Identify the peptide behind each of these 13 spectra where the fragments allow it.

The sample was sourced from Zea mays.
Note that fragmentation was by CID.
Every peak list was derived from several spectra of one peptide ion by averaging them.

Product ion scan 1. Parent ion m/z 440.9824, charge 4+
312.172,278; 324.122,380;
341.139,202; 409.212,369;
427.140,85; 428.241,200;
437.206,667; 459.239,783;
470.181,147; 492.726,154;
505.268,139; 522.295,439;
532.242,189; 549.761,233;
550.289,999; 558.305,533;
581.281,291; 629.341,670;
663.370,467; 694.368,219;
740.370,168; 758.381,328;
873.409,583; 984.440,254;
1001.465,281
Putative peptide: LGEHLIPQDEAVFHR
Probability correct: 0.99
Calculated monoisotopic mass: 1759.9006 Da
Bonds covered: 10 of 14
Annotated peaks:
312.172,278 [y2]; 324.122,380 [int(GEH)];
341.139,202 [int(PQD)]; 409.212,369 [a4];
427.140,85 [?]; 428.241,200 [?];
437.206,667 [b4]; 459.239,783 [y3];
470.181,147 [int(PQDE)]; 492.726,154 [y8-NH3^2];
505.268,139 [?]; 522.295,439 [a5];
532.242,189 [?]; 549.761,233 [y9^2];
550.289,999 [b5]; 558.305,533 [y4];
581.281,291 [?]; 629.341,670 [y5];
663.370,467 [b6]; 694.368,219 [?];
740.370,168 [y6-H2O]; 758.381,328 [y6];
873.409,583 [y7]; 984.440,254 [y8-NH3];
1001.465,281 [y8]

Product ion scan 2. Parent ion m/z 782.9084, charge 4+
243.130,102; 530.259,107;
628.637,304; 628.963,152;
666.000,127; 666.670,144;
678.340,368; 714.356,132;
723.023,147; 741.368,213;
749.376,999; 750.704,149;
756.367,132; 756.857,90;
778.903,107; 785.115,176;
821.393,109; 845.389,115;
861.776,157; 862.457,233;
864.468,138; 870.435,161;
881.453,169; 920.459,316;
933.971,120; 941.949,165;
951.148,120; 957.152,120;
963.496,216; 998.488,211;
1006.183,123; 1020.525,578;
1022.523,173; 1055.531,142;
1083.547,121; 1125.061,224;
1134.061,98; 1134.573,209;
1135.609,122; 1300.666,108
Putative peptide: IEQTGPPEVLHVHLDGC[Carbamidomethyl]ILGTIASAMIEK
Probability correct: 0.90
Calculated monoisotopic mass: 3127.6046 Da
Bonds covered: 10 of 28
Annotated peaks:
243.130,102 [b2]; 530.259,107 [?];
628.637,304 [?]; 628.963,152 [?];
666.000,127 [b18^3]; 666.670,144 [?];
678.340,368 [y6]; 714.356,132 [?];
723.023,147 [?]; 741.368,213 [?];
749.376,999 [y7]; 750.704,149 [?];
756.367,132 [b21^3]; 756.857,90 [?];
778.903,107 [?]; 785.115,176 [?];
821.393,109 [?]; 845.389,115 [?];
861.776,157 [?]; 862.457,233 [y8];
864.468,138 [?]; 870.435,161 [b25^3];
881.453,169 [?]; 920.459,316 [?];
933.971,120 [?]; 941.949,165 [b17^2];
951.148,120 [?]; 957.152,120 [?];
963.496,216 [y9]; 998.488,211 [b18^2];
1006.183,123 [?]; 1020.525,578 [y10];
1022.523,173 [?]; 1055.531,142 [?];
1083.547,121 [b20^2]; 1125.061,224 [b21-H2O^2];
1134.061,98 [b21^2]; 1134.573,209 [b21^2 M+1];
1135.609,122 [?]; 1300.666,108 [b12]

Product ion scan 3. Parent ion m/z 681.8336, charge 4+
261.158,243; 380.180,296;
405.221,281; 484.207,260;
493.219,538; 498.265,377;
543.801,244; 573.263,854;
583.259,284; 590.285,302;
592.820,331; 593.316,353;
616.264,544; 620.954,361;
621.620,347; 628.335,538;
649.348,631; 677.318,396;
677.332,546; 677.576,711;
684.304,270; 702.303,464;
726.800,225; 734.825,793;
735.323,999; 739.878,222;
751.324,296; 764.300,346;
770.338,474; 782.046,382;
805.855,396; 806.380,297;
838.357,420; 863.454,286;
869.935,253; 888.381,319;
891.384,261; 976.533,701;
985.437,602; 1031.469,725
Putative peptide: HELGVIVDLHAAPGSQN[Deamidated]PWEHSSSR
Probability correct: 0.60
Lower-ranked matches: HELGVIVDLHAAPGSQ[Deamidated]NPWEHSSSR [0.30]
Positional isomers that this scan does not fully resolve.
Annotated peaks (first sequence):
261.158,243 [?]; 380.180,296 [b3];
405.221,281 [?]; 484.207,260 [y8-H2O^2];
493.219,538 [y8^2]; 498.265,377 [?];
543.801,244 [?]; 573.263,854 [y5];
583.259,284 [?]; 590.285,302 [?];
592.820,331 [b11^2]; 593.316,353 [b11^2 M+1];
616.264,544 [?]; 620.954,361 [?];
621.620,347 [?]; 628.335,538 [b12^2];
649.348,631 [b6]; 677.318,396 [?];
677.332,546 [precursor-H2O^4]; 677.576,711 [precursor-NH3^4];
684.304,270 [y6-H2O]; 702.303,464 [y6];
726.800,225 [y13-NH3^2]; 734.825,793 [?];
735.323,999 [y13^2]; 739.878,222 [b15-H2O^2];
751.324,296 [?]; 764.300,346 [?];
770.338,474 [?]; 782.046,382 [?];
805.855,396 [?]; 806.380,297 [?];
838.357,420 [?]; 863.454,286 [b8];
869.935,253 [?]; 888.381,319 [y7];
891.384,261 [?]; 976.533,701 [b9];
985.437,602 [y8]; 1031.469,725 [?]

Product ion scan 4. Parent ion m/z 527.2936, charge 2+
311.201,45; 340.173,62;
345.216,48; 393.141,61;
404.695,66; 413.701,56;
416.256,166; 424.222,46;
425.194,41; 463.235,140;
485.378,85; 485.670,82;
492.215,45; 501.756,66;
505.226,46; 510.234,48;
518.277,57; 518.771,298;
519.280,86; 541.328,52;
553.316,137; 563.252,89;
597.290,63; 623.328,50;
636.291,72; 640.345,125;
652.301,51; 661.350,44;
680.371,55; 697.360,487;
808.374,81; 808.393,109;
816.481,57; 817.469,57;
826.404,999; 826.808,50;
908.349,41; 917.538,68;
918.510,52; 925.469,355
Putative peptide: KVEGSHAVAR
Probability correct: 0.99
Calculated monoisotopic mass: 1052.5727 Da
Bonds covered: 7 of 9
Annotated peaks:
311.201,45 [?]; 340.173,62 [y7-H2O^2];
345.216,48 [y3]; 393.141,61 [?];
404.695,66 [y8-H2O^2]; 413.701,56 [y8^2];
416.256,166 [y4]; 424.222,46 [?];
425.194,41 [?]; 463.235,140 [y9^2];
485.378,85 [?]; 485.670,82 [?];
492.215,45 [?]; 501.756,66 [?];
505.226,46 [?]; 510.234,48 [?];
518.277,57 [precursor-H2O^2]; 518.771,298 [precursor-NH3^2];
519.280,86 [precursor-NH3^2 M+1]; 541.328,52 [?];
553.316,137 [y5]; 563.252,89 [?];
597.290,63 [?]; 623.328,50 [y6-NH3];
636.291,72 [?]; 640.345,125 [y6];
652.301,51 [?]; 661.350,44 [?];
680.371,55 [?]; 697.360,487 [y7];
808.374,81 [?]; 808.393,109 [y8-H2O];
816.481,57 [?]; 817.469,57 [?];
826.404,999 [y8]; 826.808,50 [?];
908.349,41 [?]; 917.538,68 [?];
918.510,52 [?]; 925.469,355 [y9]

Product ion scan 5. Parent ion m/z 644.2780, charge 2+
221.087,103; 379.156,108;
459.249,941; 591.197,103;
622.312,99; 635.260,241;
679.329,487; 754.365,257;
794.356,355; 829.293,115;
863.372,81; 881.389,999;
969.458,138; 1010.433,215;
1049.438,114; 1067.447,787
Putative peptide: GYGESDGYPSQK
Probability correct: 0.99
Calculated monoisotopic mass: 1286.5415 Da
Bonds covered: 7 of 11
Annotated peaks:
221.087,103 [b2]; 379.156,108 [?];
459.249,941 [y4]; 591.197,103 [b6-H2O];
622.312,99 [y5]; 635.260,241 [precursor-H2O^2];
679.329,487 [y6]; 754.365,257 [?];
794.356,355 [y7]; 829.293,115 [b8];
863.372,81 [y8-H2O]; 881.389,999 [y8];
969.458,138 [?]; 1010.433,215 [y9];
1049.438,114 [y10-H2O]; 1067.447,787 [y10]

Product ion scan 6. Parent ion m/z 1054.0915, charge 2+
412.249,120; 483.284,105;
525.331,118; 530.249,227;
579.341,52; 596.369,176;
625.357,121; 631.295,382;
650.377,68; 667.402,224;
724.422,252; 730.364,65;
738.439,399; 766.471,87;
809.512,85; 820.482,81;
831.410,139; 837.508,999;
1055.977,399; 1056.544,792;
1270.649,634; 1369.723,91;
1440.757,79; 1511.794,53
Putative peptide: ILGQLAAAVPQTLTVTPEER
Probability correct: 0.99
Calculated monoisotopic mass: 2106.1685 Da
Bonds covered: 10 of 19
Annotated peaks:
412.249,120 [b4]; 483.284,105 [?];
525.331,118 [b5]; 530.249,227 [y4];
579.341,52 [b6-NH3]; 596.369,176 [b6];
625.357,121 [?]; 631.295,382 [y5];
650.377,68 [b7-NH3]; 667.402,224 [b7];
724.422,252 [?]; 730.364,65 [y6];
738.439,399 [b8]; 766.471,87 [?];
809.512,85 [a9]; 820.482,81 [b9-NH3];
831.410,139 [y7]; 837.508,999 [b9];
1055.977,399 [?]; 1056.544,792 [?];
1270.649,634 [y11]; 1369.723,91 [y12];
1440.757,79 [y13]; 1511.794,53 [y14]

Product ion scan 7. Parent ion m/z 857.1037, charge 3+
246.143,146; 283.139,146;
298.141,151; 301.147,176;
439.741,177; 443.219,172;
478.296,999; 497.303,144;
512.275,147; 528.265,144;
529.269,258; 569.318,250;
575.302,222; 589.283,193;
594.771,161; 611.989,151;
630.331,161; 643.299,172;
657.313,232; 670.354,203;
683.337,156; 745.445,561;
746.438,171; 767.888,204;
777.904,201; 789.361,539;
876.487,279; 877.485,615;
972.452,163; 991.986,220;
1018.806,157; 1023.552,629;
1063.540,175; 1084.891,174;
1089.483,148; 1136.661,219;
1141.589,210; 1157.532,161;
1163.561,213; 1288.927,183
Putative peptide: IPPAVPGIMFLSGGQSEVEATQNLN
Probability correct: 0.90
Calculated monoisotopic mass: 2568.2894 Da
Bonds covered: 7 of 24
Annotated peaks:
246.143,146 [y2]; 283.139,146 [int(ATQ-H2O)];
298.141,151 [?]; 301.147,176 [int(ATQ)];
439.741,177 [?]; 443.219,172 [?];
478.296,999 [b5]; 497.303,144 [?];
512.275,147 [?]; 528.265,144 [?];
529.269,258 [?]; 569.318,250 [?];
575.302,222 [?]; 589.283,193 [y5];
594.771,161 [?]; 611.989,151 [?];
630.331,161 [?]; 643.299,172 [y6-NH3];
657.313,232 [?]; 670.354,203 [?];
683.337,156 [?]; 745.445,561 [b8];
746.438,171 [b8 M+1]; 767.888,204 [?];
777.904,201 [?]; 789.361,539 [y7];
876.487,279 [b9]; 877.485,615 [?];
972.452,163 [?]; 991.986,220 [?];
1018.806,157 [?]; 1023.552,629 [b10];
1063.540,175 [?]; 1084.891,174 [?];
1089.483,148 [?]; 1136.661,219 [?];
1141.589,210 [?]; 1157.532,161 [?];
1163.561,213 [?]; 1288.927,183 [?]

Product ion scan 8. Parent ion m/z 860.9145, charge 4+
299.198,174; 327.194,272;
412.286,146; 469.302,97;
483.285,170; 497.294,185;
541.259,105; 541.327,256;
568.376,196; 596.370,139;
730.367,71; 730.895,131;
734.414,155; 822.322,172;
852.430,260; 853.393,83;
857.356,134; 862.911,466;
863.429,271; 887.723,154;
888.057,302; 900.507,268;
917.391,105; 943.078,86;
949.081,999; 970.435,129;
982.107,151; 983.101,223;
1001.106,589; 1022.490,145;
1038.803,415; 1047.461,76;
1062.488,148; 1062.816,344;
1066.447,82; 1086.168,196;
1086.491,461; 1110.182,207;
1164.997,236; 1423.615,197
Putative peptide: LAAALGVPSPVHGSIQETHDC[Carbamidomethyl]YN[Deamidated]GC[Carbamidomethyl]AAFLLDR
Probability correct: 0.80
Lower-ranked matches: LAAALGVPSPVHGSIQ[Deamidated]ETHDC[Carbamidomethyl]YNGC[Carbamidomethyl]AAFLLDR [0.10]
Positional isomers that this scan does not fully resolve.
Annotated peaks (first sequence):
299.198,174 [a4]; 327.194,272 [b4];
412.286,146 [?]; 469.302,97 [a6];
483.285,170 [?]; 497.294,185 [b6];
541.259,105 [?]; 541.327,256 [?];
568.376,196 [a7]; 596.370,139 [b7];
730.367,71 [?]; 730.895,131 [?];
734.414,155 [y6]; 822.322,172 [?];
852.430,260 [?]; 853.393,83 [?];
857.356,134 [?]; 862.911,466 [?];
863.429,271 [?]; 887.723,154 [y23^3];
888.057,302 [y23^3 M+1]; 900.507,268 [?];
917.391,105 [?]; 943.078,86 [?];
949.081,999 [y25^3]; 970.435,129 [?];
982.107,151 [y26^3]; 983.101,223 [?];
1001.106,589 [y27^3]; 1022.490,145 [y9];
1038.803,415 [y28^3]; 1047.461,76 [?];
1062.488,148 [y29^3]; 1062.816,344 [y29^3 M+1];
1066.447,82 [?]; 1086.168,196 [y30^3];
1086.491,461 [y30^3 M+1]; 1110.182,207 [?];
1164.997,236 [?]; 1423.615,197 [?]

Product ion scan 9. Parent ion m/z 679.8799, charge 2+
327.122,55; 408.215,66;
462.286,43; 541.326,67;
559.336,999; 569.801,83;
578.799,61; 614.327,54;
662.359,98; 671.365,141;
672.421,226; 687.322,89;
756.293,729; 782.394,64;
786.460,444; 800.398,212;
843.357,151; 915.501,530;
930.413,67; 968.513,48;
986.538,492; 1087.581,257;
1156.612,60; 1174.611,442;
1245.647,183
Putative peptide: IASTAENIPTTLK
Probability correct: 0.99
Calculated monoisotopic mass: 1357.7453 Da
Bonds covered: 9 of 12
Annotated peaks:
327.122,55 [?]; 408.215,66 [?];
462.286,43 [y4]; 541.326,67 [y5-H2O];
559.336,999 [y5]; 569.801,83 [?];
578.799,61 [y11-H2O^2]; 614.327,54 [y12-H2O^2];
662.359,98 [?]; 671.365,141 [precursor-NH3^2];
672.421,226 [y6]; 687.322,89 [b7];
756.293,729 [?]; 782.394,64 [b8-H2O];
786.460,444 [y7]; 800.398,212 [b8];
843.357,151 [?]; 915.501,530 [y8];
930.413,67 [?]; 968.513,48 [?];
986.538,492 [y9]; 1087.581,257 [y10];
1156.612,60 [y11-H2O]; 1174.611,442 [y11];
1245.647,183 [y12]

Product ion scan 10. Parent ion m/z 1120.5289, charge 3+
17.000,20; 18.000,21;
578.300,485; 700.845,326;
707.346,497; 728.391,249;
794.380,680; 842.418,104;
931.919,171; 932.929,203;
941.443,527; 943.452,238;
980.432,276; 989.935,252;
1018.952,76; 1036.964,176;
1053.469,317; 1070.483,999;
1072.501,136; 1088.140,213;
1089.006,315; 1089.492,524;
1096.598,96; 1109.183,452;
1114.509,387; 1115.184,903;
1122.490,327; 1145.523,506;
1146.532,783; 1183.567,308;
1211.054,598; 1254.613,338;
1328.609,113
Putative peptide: KDANVLSNTSQELSSSSNDGAAIEFSESTGSVK
Probability correct: 0.90
Calculated monoisotopic mass: 3358.5648 Da
Bonds covered: 13 of 32
Annotated peaks:
17.000,20 [?]; 18.000,21 [?];
578.300,485 [y6]; 700.845,326 [b13^2];
707.346,497 [y7]; 728.391,249 [b7];
794.380,680 [y8]; 842.418,104 [b8];
931.919,171 [b18^2]; 932.929,203 [?];
941.443,527 [y9]; 943.452,238 [b9];
980.432,276 [y20^2]; 989.935,252 [?];
1018.952,76 [?]; 1036.964,176 [y21^2];
1053.469,317 [b21^2]; 1070.483,999 [y10];
1072.501,136 [?]; 1088.140,213 [?];
1089.006,315 [b22^2]; 1089.492,524 [b22^2 M+1];
1096.598,96 [?]; 1109.183,452 [?];
1114.509,387 [precursor-H2O^3]; 1115.184,903 [?];
1122.490,327 [?]; 1145.523,506 [b23^2];
1146.532,783 [?]; 1183.567,308 [y11];
1211.054,598 [?]; 1254.613,338 [y12];
1328.609,113 [?]

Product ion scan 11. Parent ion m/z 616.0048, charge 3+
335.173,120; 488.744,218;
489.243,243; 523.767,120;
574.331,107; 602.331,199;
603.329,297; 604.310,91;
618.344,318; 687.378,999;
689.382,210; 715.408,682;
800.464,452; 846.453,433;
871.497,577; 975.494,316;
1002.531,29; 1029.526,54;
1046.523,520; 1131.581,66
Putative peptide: KSC[Carbamidomethyl]ILLMEAIAPALGMK
Probability correct: 0.99
Calculated monoisotopic mass: 1844.9926 Da
Bonds covered: 8 of 16
Annotated peaks:
335.173,120 [y3]; 488.744,218 [?];
489.243,243 [b4]; 523.767,120 [b9^2];
574.331,107 [a5]; 602.331,199 [b5];
603.329,297 [?]; 604.310,91 [?];
618.344,318 [?]; 687.378,999 [y7];
689.382,210 [?]; 715.408,682 [b6];
800.464,452 [y8]; 846.453,433 [b7];
871.497,577 [y9]; 975.494,316 [b8];
1002.531,29 [?]; 1029.526,54 [?];
1046.523,520 [b9]; 1131.581,66 [y11]

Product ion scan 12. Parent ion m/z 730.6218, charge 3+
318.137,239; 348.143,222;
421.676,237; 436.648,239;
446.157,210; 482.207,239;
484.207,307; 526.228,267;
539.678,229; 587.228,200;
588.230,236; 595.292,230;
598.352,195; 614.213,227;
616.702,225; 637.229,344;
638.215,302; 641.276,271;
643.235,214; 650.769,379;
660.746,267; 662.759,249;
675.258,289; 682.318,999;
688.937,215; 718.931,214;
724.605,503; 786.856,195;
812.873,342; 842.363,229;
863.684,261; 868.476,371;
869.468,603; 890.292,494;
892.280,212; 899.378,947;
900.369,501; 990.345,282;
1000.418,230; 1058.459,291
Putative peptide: KYC[Carbamidomethyl]DC[Carbamidomethyl]YQDGTGC[Carbamidomethyl]SLFC[Carbamidomethyl]R
Probability correct: 0.90
Calculated monoisotopic mass: 2188.8435 Da
Bonds covered: 7 of 16
Annotated peaks:
318.137,239 [?]; 348.143,222 [?];
421.676,237 [y6^2]; 436.648,239 [b6-H2O^2];
446.157,210 [?]; 482.207,239 [y3];
484.207,307 [?]; 526.228,267 [?];
539.678,229 [?]; 587.228,200 [?];
588.230,236 [?]; 595.292,230 [y4];
598.352,195 [?]; 614.213,227 [?];
616.702,225 [?]; 637.229,344 [b10-H2O^2];
638.215,302 [?]; 641.276,271 [?];
643.235,214 [?]; 650.769,379 [y11^2];
660.746,267 [?]; 662.759,249 [?];
675.258,289 [?]; 682.318,999 [y5];
688.937,215 [?]; 718.931,214 [?];
724.605,503 [precursor-H2O^3]; 786.856,195 [?];
812.873,342 [?]; 842.363,229 [y6];
863.684,261 [?]; 868.476,371 [?];
869.468,603 [?]; 890.292,494 [b6];
892.280,212 [?]; 899.378,947 [y7];
900.369,501 [y7 M+1]; 990.345,282 [?];
1000.418,230 [y8]; 1058.459,291 [?]

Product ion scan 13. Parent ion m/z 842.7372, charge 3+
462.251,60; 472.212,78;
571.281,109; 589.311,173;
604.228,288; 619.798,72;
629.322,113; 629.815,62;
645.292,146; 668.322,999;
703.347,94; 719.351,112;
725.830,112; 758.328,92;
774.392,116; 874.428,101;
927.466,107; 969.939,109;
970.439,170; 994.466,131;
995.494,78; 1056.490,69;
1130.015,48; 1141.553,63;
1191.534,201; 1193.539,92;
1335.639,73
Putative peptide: GVNFAVGGATAMDPPFFQEIGASDK
Probability correct: 0.90
Calculated monoisotopic mass: 2525.1897 Da
Bonds covered: 8 of 24
Annotated peaks:
462.251,60 [?]; 472.212,78 [b5-NH3];
571.281,109 [y10^2]; 589.311,173 [?];
604.228,288 [?]; 619.798,72 [y11^2];
629.322,113 [?]; 629.815,62 [?];
645.292,146 [?]; 668.322,999 [y12^2];
703.347,94 [?]; 719.351,112 [y7];
725.830,112 [y13^2]; 758.328,92 [?];
774.392,116 [?]; 874.428,101 [b10];
927.466,107 [b11-H2O]; 969.939,109 [y19^2];
970.439,170 [y19^2 M+1]; 994.466,131 [y9];
995.494,78 [?]; 1056.490,69 [?];
1130.015,48 [?]; 1141.553,63 [y10];
1191.534,201 [b13]; 1193.539,92 [?];
1335.639,73 [y12]